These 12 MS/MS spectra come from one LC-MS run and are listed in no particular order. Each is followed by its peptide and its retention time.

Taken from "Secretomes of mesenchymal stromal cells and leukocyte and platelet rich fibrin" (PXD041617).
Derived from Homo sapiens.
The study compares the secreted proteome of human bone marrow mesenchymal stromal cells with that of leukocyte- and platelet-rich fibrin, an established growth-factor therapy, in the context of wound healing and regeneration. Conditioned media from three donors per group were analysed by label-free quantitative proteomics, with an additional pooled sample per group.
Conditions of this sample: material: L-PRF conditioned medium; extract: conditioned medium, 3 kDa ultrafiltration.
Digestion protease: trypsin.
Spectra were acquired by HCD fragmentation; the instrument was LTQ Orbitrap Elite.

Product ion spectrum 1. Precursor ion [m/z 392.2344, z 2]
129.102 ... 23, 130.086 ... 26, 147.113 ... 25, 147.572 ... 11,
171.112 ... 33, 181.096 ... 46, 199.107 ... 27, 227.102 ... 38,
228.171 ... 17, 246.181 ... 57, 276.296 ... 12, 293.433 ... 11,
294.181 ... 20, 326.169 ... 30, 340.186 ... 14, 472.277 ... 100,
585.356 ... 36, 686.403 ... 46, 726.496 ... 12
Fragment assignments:
y1 +K 147.113
y2 +V 246.181
y4 +PE 472.277
y5 +L 585.356
y6 +T 686.403
b2 +PT 199.107
y1-H2O 129.102
y1-NH3 130.086
y2-H2O 228.171
b2-H2O 181.096
b3-H2O 294.181
a2 171.112
PE internal 227.102
PEV internal 326.169
LPE internal 340.186
Matches:
#1 PTLPEVK [0.99]
RT (min): 124.8

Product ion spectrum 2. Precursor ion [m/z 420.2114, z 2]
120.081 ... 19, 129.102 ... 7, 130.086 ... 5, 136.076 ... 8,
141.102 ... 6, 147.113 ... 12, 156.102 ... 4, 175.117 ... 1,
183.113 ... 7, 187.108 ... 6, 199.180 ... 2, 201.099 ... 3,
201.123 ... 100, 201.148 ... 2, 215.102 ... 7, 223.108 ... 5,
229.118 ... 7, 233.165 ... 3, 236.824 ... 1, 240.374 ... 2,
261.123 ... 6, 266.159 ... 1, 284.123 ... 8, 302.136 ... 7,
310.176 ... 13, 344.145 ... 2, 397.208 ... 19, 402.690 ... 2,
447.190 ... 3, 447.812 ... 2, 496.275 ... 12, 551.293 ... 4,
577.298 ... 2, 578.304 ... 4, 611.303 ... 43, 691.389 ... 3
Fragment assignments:
y1 +K 147.113
y2 +Y 310.176
y3 +S 397.208
y4 +V 496.275
y5 +D 611.303
b2 +DI 229.118
b3 +D 344.145
y1-H2O 129.102
y1-NH3 130.086
a2 201.123
VS internal 187.108
DV internal 215.102
DVS-H2O internal 284.123
DVS internal 302.136
immonium Y 136.076
Matches:
#1 DIDVSYK [0.98]
RT (min): 37.1

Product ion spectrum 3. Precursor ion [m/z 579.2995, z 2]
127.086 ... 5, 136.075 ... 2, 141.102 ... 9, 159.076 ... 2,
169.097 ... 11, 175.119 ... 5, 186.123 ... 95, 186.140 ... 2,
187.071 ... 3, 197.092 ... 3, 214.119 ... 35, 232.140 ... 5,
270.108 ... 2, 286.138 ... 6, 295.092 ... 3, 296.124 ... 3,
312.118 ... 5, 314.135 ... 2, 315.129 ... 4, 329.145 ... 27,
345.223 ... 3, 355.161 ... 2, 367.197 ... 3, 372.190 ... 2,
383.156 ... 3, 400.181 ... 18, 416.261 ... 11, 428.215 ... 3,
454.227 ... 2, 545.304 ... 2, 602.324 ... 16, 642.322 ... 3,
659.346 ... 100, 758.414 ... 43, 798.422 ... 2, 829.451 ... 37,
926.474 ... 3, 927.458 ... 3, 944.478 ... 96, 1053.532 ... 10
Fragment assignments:
y1 +R 175.119
y2 +G 232.140
y3 +L 345.223
y4 +A 416.261
y5 +E 545.304
y6 +G 602.324
y7 +G 659.346
y8 +V 758.414
y9 +A 829.451
y10 +D 944.478
b2 +NV 214.119
b3 +D 329.145
b4 +A 400.181
y7-NH3 642.322
y10-NH3 927.458
b2-NH3 197.092
b3-NH3 312.118
b4-NH3 383.156
a2 186.123
DA-CO internal 159.076
DA internal 187.071
VDA internal 286.138
GGEA internal 315.129
Matches:
#1 NVDAVGGEALGR [0.99]
RT (min): 37.2

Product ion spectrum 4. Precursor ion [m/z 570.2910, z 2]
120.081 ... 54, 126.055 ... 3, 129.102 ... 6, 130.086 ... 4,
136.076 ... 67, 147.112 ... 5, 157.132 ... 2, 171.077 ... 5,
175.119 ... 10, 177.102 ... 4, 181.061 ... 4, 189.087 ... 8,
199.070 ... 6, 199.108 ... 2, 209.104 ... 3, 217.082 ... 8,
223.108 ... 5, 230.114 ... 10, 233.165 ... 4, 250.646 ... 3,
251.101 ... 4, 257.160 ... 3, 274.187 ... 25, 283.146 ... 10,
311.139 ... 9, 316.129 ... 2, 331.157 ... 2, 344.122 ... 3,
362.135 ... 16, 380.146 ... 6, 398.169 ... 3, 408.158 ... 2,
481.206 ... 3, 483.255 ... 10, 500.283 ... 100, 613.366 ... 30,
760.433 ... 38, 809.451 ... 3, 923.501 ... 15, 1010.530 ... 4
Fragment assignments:
y1 +R 175.119
y2 +V 274.187
y4 +PE 500.283
y4++ 250.646
y5 +I 613.366
y6 +F 760.433
y7 +Y 923.501
y8 +S 1010.530
b2 +ES 217.082
b3 +Y 380.146
y2-NH3 257.160
y4-NH3 483.255
b2-H2O 199.070
b3-H2O 362.135
a2 189.087
SY-CO internal 223.108
SY internal 251.101
YF-CO internal 283.146
YF internal 311.139
SYF internal 398.169
immonium F 120.081
immonium Y 136.076
Matches:
#1 ESYFIPEVR [0.99]
RT (min): 79.1

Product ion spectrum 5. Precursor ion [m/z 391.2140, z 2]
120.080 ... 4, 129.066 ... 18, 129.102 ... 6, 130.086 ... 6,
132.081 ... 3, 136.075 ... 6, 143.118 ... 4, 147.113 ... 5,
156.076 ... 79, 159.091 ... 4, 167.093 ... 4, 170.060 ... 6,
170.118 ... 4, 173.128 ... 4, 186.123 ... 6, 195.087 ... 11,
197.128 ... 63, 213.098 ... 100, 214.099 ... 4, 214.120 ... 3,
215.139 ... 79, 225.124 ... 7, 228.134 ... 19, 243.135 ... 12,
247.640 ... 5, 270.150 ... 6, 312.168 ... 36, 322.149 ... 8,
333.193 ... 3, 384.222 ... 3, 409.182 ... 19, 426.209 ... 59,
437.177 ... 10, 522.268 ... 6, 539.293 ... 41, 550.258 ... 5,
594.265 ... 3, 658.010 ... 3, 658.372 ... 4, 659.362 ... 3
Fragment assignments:
y1 +H 156.076
y2 +G 213.098
y3 +V 312.168
y4 +N 426.209
y5 +I 539.293
y5++ 270.150
b2 +EI 243.135
y2-H2O 195.087
y4-NH3 409.182
y5-NH3 522.268
b2-H2O 225.124
a2 215.139
NV-CO internal 186.123
NV internal 214.120
IN internal 228.134
INVG internal 384.222
Matches:
#1 EIINVGH [0.99]
RT (min): 36.4

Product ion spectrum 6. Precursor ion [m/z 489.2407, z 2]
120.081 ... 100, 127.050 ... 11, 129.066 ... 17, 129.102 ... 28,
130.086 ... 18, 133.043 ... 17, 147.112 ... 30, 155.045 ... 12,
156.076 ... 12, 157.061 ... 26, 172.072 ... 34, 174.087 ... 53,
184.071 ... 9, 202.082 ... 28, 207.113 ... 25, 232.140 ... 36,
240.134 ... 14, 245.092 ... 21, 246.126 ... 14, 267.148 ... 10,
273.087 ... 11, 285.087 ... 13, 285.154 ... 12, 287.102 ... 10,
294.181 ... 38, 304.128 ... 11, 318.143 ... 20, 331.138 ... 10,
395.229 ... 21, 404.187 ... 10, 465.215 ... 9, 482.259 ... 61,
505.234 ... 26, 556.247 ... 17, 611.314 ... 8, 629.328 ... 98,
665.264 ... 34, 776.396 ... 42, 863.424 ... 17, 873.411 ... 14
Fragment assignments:
y1 +K 147.112
y2 +F 294.181
y3 +T 395.229
y4 +S 482.259
y5 +F 629.328
y6 +F 776.396
y7 +S 863.424
b2 +NS 202.082
y1-H2O 129.102
y1-NH3 130.086
y5-H2O 611.314
b2-H2O 184.071
b3-H2O 331.138
a2 174.087
immonium F 120.081
Matches:
#1 NSFFSTFK [0.99]
RT (min): 71.9

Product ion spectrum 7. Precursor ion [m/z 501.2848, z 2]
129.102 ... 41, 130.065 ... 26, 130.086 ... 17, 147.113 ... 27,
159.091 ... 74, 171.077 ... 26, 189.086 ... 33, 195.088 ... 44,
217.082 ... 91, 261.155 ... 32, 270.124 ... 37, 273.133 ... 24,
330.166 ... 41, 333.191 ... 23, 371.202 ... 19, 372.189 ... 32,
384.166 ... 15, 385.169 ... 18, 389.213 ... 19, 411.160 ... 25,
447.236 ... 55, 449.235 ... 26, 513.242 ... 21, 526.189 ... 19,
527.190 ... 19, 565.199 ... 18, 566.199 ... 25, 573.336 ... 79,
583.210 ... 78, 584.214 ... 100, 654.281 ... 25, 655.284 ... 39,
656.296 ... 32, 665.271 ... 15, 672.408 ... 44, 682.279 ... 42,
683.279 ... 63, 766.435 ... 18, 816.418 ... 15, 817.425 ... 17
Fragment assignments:
y1 +K 147.113
y2 +N 261.155
y3 +Q 389.213
y5 +AI 573.336
y6 +V 672.408
b2 +TD 217.082
b3 +L 330.166
y1-H2O 129.102
y1-NH3 130.086
y3-H2O 371.202
y3-NH3 372.189
a2 189.086
Matches:
#1 TDLVAIQNK [0.99]
RT (min): 37.2

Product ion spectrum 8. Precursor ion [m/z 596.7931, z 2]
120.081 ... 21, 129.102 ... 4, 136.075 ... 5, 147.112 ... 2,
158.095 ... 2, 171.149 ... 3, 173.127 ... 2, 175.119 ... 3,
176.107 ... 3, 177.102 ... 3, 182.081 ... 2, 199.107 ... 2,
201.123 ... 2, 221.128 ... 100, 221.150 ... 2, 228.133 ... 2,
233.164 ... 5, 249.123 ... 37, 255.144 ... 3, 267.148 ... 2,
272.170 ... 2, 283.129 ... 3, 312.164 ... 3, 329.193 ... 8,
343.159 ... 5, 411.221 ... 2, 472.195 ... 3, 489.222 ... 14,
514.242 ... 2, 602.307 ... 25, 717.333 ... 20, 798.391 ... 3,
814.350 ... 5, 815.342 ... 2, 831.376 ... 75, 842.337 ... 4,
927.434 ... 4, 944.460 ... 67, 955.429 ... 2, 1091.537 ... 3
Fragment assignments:
y1 +R 175.119
y2 +P 272.170
y3 +G 329.193
y4 +C[Carbamidomethyl] 489.222
y5 +L 602.307
y6 +D 717.333
y7 +N 831.376
y8 +I 944.460
y9 +F 1091.537
b2 +TF 249.123
y1-NH3 158.095
y2-NH3 255.144
y3-NH3 312.164
y4-NH3 472.195
y7-NH3 814.350
y8-NH3 927.434
a2 221.128
IN internal 228.133
IND internal 343.159
immonium F 120.081
Matches:
#1 TFINDLC[Carbamidomethyl]GPR [0.99]
RT (min): 66.1

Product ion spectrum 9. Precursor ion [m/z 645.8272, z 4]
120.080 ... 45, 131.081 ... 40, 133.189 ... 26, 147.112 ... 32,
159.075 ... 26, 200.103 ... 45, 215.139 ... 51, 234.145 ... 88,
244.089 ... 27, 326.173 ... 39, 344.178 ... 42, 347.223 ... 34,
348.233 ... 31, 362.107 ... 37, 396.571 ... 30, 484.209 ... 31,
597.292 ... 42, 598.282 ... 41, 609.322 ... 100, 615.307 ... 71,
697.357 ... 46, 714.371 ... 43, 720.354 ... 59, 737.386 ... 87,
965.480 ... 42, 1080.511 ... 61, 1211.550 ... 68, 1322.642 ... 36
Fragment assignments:
y1 +K 147.112
y2 +S 234.145
y3 +L 347.223
y5 +DF 609.322
y6 +Q 737.386
y8 +DL 965.480
y9 +D 1080.511
y10 +M 1211.550
b2 +SA 159.075
b6 615.307
b7 +V 714.371
y6-NH3 720.354
b5-H2O 484.209
b6-H2O 597.292
b6-NH3 598.282
b7-NH3 697.357
a2 131.081
AQ internal 200.103
TL internal 215.139
QD internal 244.089
LET internal 344.178
immonium F 120.080
Matches:
#1 SANTQLVLETLAQMDDLQDFLSK [0.99]
RT (min): 166.1

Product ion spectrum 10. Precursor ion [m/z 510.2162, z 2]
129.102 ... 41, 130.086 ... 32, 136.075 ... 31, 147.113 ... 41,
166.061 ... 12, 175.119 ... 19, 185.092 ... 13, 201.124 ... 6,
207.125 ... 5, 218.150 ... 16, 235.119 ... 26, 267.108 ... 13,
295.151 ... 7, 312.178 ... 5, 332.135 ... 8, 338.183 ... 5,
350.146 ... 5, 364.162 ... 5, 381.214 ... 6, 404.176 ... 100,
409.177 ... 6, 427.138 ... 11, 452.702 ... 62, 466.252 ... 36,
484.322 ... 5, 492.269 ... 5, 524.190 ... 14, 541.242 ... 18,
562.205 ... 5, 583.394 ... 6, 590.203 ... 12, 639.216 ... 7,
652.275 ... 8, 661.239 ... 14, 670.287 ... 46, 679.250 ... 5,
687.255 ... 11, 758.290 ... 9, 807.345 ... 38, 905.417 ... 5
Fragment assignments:
y1 +K 147.113
y2 +A 218.150
y3 +Y 381.214
y4 +C[Carbamidomethyl] 541.242
y5 +E 670.287
y6 +H 807.345
y6++ 404.176
y7++ +P 452.702
b3 +DPH 350.146
b5 +EC[Carbamidomethyl] 639.216
y1-H2O 129.102
y1-NH3 130.086
y2-NH3 201.124
y5-H2O 652.275
b3-H2O 332.135
a2 185.092
PH-CO internal 207.125
PH internal 235.119
HE internal 267.108
PHE internal 364.162
HEC[Carbamidomethyl] internal 427.138
PHEC[Carbamidomethyl] internal 524.190
HEC[Carbamidomethyl]Y internal 590.203
PHEC[Carbamidomethyl]Y internal 687.255
PHEC[Carbamidomethyl]YA internal 758.290
immonium Y 136.075
Matches:
#1 DPHEC[Carbamidomethyl]YAK [0.99]
RT (min): 30.8

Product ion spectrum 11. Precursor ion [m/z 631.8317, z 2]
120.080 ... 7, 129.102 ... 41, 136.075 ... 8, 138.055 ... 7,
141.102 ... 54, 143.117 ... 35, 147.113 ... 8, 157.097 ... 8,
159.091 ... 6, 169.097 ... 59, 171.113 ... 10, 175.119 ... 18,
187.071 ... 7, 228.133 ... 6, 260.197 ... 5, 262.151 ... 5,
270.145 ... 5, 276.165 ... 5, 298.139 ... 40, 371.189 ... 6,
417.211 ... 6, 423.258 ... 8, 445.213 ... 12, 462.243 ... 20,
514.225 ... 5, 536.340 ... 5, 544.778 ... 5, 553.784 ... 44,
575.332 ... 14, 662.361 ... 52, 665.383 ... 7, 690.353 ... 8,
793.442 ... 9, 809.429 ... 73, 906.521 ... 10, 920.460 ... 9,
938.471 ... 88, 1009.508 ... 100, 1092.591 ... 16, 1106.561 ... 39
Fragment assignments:
y1 +R 175.119
y2 +T 276.165
y3 +W 462.243
y4 +I 575.332
y5 +S 662.361
y6 +F 809.429
y7 +E 938.471
y8 +A 1009.508
y9 +P 1106.561
y9++ 553.784
b2 +GV 157.097
y7-H2O 920.460
y9-H2O++ 544.778
a2 129.102
PA-CO internal 141.102
PA internal 169.097
PAE internal 298.139
immonium F 120.080
immonium W 159.091
Matches:
#1 GVPAEFSIWTR [0.99]
RT (min): 101.8

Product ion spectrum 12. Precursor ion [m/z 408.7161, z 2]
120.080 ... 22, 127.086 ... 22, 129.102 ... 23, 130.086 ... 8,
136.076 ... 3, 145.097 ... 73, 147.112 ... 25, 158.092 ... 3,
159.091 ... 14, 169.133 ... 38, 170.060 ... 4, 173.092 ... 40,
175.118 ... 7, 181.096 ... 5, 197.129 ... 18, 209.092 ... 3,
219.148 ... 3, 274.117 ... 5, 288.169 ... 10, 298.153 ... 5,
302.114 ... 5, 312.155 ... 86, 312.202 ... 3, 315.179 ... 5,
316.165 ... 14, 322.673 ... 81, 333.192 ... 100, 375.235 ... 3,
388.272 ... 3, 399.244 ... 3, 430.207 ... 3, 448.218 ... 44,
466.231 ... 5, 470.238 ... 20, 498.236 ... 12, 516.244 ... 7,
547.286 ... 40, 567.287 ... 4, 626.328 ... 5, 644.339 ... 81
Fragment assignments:
y1 +K 147.112
y2 +W 333.192
y3 +D 448.218
y4 +V 547.286
y5 +P 644.339
y5++ 322.673
b2 +AT 173.092
y1-H2O 129.102
y1-NH3 130.086
y2-H2O 315.179
y2-NH3 316.165
y3-H2O 430.207
y5-H2O 626.328
b5-H2O 466.231
a2 145.097
PV-CO internal 169.133
PV internal 197.129
DW-CO internal 274.117
DW internal 302.114
PVD internal 312.155
PVDW internal 498.236
immonium W 159.091
Matches:
#1 ATPVDWK [0.99]
RT (min): 33.9